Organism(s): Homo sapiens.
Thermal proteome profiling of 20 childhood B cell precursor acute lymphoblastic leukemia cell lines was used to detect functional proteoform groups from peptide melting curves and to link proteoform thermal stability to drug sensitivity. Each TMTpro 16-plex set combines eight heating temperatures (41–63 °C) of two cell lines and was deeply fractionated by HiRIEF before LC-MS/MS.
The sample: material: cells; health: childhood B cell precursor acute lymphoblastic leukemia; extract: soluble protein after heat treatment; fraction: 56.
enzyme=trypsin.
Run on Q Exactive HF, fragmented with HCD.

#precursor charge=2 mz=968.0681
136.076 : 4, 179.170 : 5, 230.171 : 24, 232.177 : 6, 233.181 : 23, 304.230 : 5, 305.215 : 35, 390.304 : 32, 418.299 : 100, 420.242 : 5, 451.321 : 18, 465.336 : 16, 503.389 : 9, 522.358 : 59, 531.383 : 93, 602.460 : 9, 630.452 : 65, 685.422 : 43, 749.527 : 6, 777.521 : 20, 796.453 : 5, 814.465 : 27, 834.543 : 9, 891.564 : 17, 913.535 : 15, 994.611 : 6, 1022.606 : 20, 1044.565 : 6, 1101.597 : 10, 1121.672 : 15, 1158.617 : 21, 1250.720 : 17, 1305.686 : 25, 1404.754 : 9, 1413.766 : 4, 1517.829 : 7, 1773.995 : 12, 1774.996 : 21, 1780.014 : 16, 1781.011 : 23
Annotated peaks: no ion series assigned
Likeliest peptide: unassigned